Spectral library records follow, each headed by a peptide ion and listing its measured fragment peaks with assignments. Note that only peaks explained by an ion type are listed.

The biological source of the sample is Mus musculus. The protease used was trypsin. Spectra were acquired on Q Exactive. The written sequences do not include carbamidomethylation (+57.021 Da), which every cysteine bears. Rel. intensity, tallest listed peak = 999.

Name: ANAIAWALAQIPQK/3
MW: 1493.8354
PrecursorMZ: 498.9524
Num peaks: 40
129.10 46 y1-H2O
130.09 38 y1-NH3
147.11 59 y1
157.13 159 int. AI-CO
158.09 43 a2
159.09 216 W immonium
169.06 100 b2-NH3
185.13 132 int. AI
186.09 265 b2
198.12 57 int. PQ-CO
200.10 137 int. AQ
226.12 351 int. PQ
230.13 71 int. AW-CO
256.17 56 int. AIA
257.12 195 b3
257.16 43 y2-H2O
258.12 155 int. AW
258.15 65 y2-NH3
275.17 65 y2
299.17 36 int. NAI
313.19 95 int. LAQ
329.16 107 int. AWA
353.18 59 b4-NH3
354.22 55 y3-H2O
370.21 44 b4
372.22 999 y3
384.22 31 int. ALAQ
424.22 53 b5-NH3
441.24 43 b5
442.24 52 int. AIAW
485.31 131 y4
596.34 69 y5-NH3
610.30 41 b6-NH3
613.37 69 y5
627.32 34 b6
681.34 54 b7-NH3
684.40 241 y6
698.36 48 b7
797.49 94 y7
868.52 59 y8
Estimated confidence: confident